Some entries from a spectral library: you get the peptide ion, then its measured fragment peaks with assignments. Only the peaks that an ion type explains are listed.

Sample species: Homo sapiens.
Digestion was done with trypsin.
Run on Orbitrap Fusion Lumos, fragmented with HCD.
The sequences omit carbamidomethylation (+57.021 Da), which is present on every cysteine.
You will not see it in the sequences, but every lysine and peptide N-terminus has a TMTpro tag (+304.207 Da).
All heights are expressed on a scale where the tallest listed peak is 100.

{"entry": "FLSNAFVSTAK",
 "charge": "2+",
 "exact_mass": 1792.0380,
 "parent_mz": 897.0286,
 "data": [[305.2143,29,"intact tag"],[424.2879,27,"a(1)"],[451.3203,96,"y(1)"],[452.2832,91,"b(1)"],[522.3575,59,"y(2)"],[565.3679,65,"b(2)"],[623.4048,36,"y(3)"],[652.3984,36,"b(3)"],[710.4371,78,"y(4)"],[766.4424,38,"b(4)"],[809.5067,58,"y(5)"],[837.4791,100,"b(5)"],[984.5466,92,"b(6)"],[1027.6108,28,"y(7)"],[1083.6147,98,"b(7)"],[1141.6547,18,"y(8)"],[1152.6367,17,"b(8)-H2O"],[1170.6462,30,"b(8)"],[1228.6915,22,"y(9)"],[1253.6819,21,"b(9)-H2O"],[1271.6920,15,"b(9)"]]}
Assignment confidence: firm, 99%

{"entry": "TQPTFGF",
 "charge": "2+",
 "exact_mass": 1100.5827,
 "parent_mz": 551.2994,
 "data": [[120.0808,100,"immonium F"],[166.0861,23,"y(1)"],[171.1126,9,"PT-CO internal"],[181.0969,14,"PT-H2O internal"],[199.1074,4,"PT internal"],[205.0969,6,"y(2)-H2O"],[221.1281,2,"TF-CO internal"],[223.1074,18,"y(2)"],[231.1124,2,"TF-H2O internal"],[249.1231,1,"TF internal"],[305.2141,6,"intact tag"],[370.1758,3,"y(3)"],[378.2666,2,"a(1)"],[406.2618,28,"b(1)"],[506.3253,9,"a(2)"],[516.3098,11,"b(2)-H2O"],[534.3202,86,"b(2)"],[568.2762,1,"y(5)"],[631.3741,2,"b(3)"],[704.4250,5,"a(4)"],[714.4096,18,"b(4)-H2O"],[732.4202,16,"b(4)"],[936.5110,1,"b(6)"]]}
Assignment confidence: firm, 98%

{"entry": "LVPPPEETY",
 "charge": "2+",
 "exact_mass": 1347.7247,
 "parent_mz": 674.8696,
 "data": [[136.0757,3,"immonium Y"],[167.1177,1,"PP-CO internal"],[182.0809,8,"y(1)"],[195.1124,2,"PP internal"],[199.1075,1,"PE-CO internal"],[227.1023,4,"PE internal"],[265.1183,2,"y(2)-H2O"],[283.1285,10,"y(2)"],[305.2141,4,"intact tag"],[324.1552,5,"PPE internal"],[356.1450,4,"PEE internal"],[390.3034,9,"a(1)"],[418.2985,41,"b(1)"],[421.2077,12,"PPPE internal"],[453.1976,8,"PPEE internal"],[457.1925,2,"PEET internal"],[489.3719,6,"a(2)"],[517.3669,100,"b(2)"],[550.2501,12,"PPPEE internal"],[554.2456,2,"PPEET internal"],[614.4194,4,"b(3)"],[620.2552,2,"y(5)-H2O"],[638.2658,3,"y(5)"],[651.2980,2,"PPPEET internal"],[717.3076,2,"y(6)-H2O"],[735.3182,14,"y(6)"],[814.3609,2,"y(7)-H2O"],[832.3708,11,"y(7)"],[937.5658,2,"b(6)"]]}
Assignment confidence: firm, 99%

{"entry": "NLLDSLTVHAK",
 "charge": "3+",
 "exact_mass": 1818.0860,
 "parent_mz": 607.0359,
 "data": [[110.0713,52,"immonium H"],[330.2116,69,"y(3) 2+"],[419.2578,11,"b(1)"],[451.3203,79,"y(1)"],[522.3573,100,"y(2)"],[530.3284,12,"y(7) 2+"],[532.3412,43,"b(2)"],[645.4261,19,"b(3)"],[659.4163,61,"y(3)"],[758.4854,13,"y(4)"],[760.4531,40,"b(4)"],[829.4764,27,"b(5)-H2O"],[847.4850,39,"b(5)"],[960.5687,25,"b(6)"],[1043.6072,26,"b(7)-H2O"],[1061.6169,16,"b(7)"],[1142.6732,12,"b(8)-H2O"]]}
Assignment confidence: firm, 99%

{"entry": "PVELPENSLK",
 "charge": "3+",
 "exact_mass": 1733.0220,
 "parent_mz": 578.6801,
 "data": [[174.0872,2,"NS-CO internal"],[199.1075,14,"PE-CO internal"],[202.0820,3,"NS internal"],[227.1023,16,"PE internal"],[305.2142,12,"intact tag"],[341.1452,14,"PEN internal"],[374.2378,1,"y(4)-H2O 2+"],[374.2722,1,"a(1)"],[428.1772,6,"PENS internal"],[451.3198,66,"y(1)"],[473.3406,5,"a(2)"],[487.2853,4,"y(6)-H2O 2+"],[487.7775,7,"y(6)-NH3 2+"],[496.2906,7,"y(6) 2+"],[501.3354,20,"b(2)"],[541.2608,1,"PENSL internal"],[564.4037,24,"y(2)"],[602.3829,7,"a(3)"],[630.3777,100,"b(3)"],[633.4258,2,"y(3)-H2O"],[651.4358,14,"y(3)"],[715.4668,10,"a(4)"],[725.4511,2,"b(4)-H2O"],[743.4615,69,"b(4)"],[747.4677,3,"y(4)-H2O"],[748.4528,5,"y(4)-NH3"],[765.4783,17,"y(4)"],[876.5096,3,"y(5)-H2O"],[877.4944,5,"y(5)-NH3"],[894.5207,6,"y(5)"],[941.5612,2,"a(6)"],[969.5561,7,"b(6)"],[973.5609,1,"y(6)-H2O"],[974.5469,5,"y(6)-NH3"],[991.5731,7,"y(6)"],[1152.6194,2,"b(8)-H2O"]]}
Assignment confidence: firm, 99%